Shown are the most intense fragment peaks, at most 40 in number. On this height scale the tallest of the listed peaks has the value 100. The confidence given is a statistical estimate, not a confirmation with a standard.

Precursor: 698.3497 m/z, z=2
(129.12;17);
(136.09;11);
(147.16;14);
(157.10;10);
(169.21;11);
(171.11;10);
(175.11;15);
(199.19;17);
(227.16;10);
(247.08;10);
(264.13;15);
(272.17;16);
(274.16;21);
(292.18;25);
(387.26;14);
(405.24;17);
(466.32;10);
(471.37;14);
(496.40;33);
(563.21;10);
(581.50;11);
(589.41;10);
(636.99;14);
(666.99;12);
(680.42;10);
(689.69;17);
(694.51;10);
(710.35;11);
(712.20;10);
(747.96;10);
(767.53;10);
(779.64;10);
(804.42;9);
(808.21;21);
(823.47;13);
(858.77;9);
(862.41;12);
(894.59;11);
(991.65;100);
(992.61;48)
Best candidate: QYIPALEDQYR (confident)
PTMs: none
Formula: C63H94N16O20
Precursor mass error: +1.3 ppm
Bonds covered: 7 of 10
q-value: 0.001
Protein match: Large ribosomal subunit protein uL29m (TGME49_263550, A0A125YVS8)
Position in protein: 220-230
Species: Toxoplasma gondii
Peak identities: 175.11 y(1) | 466.32 y(3) | 710.35 y(5) | 823.47 y(6) | 894.59 y(7) | 991.65 y(8) | 496.40 y(8) 2+ | 292.18 b(2) | 405.24 b(3) | 157.10 y(1)-H2O | 274.16 b(2)-H2O | 387.26 b(3)-H2O | 264.13 a(2) | 689.69 precursor-H2O 2+ | 136.09 Y immonium | 992.61 y(8) 13C

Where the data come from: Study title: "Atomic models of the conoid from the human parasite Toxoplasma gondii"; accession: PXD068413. In terms of species, the sample is from Toxoplasma gondii. Enzymatic digestion was performed using trypsin. Spectra were acquired on Orbitrap Eclipse. MS2 resolution: low (0.5 m/z tolerance).